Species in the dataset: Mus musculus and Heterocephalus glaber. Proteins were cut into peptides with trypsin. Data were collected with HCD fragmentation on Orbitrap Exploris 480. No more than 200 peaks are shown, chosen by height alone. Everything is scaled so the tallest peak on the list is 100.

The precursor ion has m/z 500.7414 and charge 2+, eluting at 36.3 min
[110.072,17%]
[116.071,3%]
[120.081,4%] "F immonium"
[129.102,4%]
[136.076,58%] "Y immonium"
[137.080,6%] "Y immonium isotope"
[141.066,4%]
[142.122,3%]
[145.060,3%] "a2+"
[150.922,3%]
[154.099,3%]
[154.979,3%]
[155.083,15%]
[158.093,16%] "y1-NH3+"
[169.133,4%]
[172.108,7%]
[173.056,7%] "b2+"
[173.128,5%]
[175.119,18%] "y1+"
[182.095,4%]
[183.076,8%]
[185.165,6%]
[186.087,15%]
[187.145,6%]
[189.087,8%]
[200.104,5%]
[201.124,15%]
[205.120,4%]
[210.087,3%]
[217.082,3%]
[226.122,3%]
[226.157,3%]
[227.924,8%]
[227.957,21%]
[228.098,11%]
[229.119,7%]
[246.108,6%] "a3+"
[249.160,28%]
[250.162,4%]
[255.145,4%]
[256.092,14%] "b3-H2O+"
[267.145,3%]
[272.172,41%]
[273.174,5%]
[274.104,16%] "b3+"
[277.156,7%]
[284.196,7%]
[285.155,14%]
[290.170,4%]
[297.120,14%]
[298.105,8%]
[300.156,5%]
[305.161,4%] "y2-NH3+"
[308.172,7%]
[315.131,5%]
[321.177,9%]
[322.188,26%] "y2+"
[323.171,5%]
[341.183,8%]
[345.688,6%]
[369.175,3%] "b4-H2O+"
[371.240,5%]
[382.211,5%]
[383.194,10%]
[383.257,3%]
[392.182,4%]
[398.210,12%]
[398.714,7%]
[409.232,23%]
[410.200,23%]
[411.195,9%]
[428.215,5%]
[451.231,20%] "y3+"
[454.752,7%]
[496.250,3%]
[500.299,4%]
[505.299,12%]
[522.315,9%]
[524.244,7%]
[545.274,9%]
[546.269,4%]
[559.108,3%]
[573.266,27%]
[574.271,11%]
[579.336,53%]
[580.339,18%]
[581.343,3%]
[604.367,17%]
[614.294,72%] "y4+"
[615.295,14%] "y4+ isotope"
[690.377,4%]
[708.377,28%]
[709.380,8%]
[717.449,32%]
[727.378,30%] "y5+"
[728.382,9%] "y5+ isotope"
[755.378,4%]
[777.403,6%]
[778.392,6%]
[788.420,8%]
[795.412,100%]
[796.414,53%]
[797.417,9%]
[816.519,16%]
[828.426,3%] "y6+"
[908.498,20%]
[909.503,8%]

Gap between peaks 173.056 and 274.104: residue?
The spacing comes out at 101.048. That corresponds to threonine (T), residue mass 101.048.

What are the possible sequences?
1. DGTLYEFR (0.99)
Probable co-eluting peptide: QADLYISEGLHPR, charge 3, m/z 500.26; its peaks: b2+ at 200.104; y2+ at 272.172; b3+ at 315.131; y3+ at 409.232; b4+ at 428.215; y4+ at 522.315; y5+ at 579.336; y6+ at 708.377; y7+ at 795.412; y8+ at 908.498